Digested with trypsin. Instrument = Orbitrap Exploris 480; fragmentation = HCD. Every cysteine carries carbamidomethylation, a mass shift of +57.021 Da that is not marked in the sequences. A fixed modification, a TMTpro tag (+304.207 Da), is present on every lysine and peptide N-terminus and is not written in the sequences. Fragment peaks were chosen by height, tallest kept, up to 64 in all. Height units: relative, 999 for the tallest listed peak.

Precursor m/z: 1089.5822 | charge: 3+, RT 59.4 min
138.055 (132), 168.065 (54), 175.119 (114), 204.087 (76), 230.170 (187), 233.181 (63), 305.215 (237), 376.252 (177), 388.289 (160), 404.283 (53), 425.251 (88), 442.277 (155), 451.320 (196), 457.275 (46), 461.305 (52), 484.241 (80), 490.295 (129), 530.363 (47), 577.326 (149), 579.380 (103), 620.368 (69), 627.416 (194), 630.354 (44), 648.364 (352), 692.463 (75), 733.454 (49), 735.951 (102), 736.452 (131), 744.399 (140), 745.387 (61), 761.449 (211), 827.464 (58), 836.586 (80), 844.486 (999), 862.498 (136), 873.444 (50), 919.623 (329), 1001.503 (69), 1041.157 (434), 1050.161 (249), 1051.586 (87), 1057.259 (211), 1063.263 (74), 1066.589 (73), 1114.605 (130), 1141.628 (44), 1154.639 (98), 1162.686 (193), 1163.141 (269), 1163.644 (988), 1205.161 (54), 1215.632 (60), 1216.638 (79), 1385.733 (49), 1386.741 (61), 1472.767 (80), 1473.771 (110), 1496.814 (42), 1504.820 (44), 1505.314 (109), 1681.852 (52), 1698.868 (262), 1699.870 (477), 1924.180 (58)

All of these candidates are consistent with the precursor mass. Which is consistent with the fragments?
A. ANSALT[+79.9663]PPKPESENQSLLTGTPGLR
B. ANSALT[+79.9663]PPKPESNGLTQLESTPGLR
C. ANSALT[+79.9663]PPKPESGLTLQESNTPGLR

C fits best. b and y ions with a match: 12 for A, 13 for B and 15 for C.

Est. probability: 0.99
Ion assignments: 175.12 = y1, 305.22 = intact tag, 376.25 = b1, 425.25 = y4-NH3, 442.28 = y4, 484.24 = PESGL internal, 490.30 = b2, 577.33 = b3, 620.37 = a4, 627.42 = PPK internal, 630.35 = b4-H2O, 648.36 = b4, 733.45 = a5, 735.95 = b9-H3PO4²⁺, 736.45 = b9-H3PO4²⁺ 13C, 744.40 = y7, 761.45 = b5, 844.49 = b6-H3PO4, 873.44 = y8, 1001.50 = y9, 1163.14 = y19²⁺, 1215.63 = y11, 1216.64 = y11 13C, 1385.73 = y13, 1386.74 = y13 13C, 1472.77 = y14, 1473.77 = y14 13C, 1681.85 = y16-NH3, 1698.87 = y16, 1699.87 = y16 13C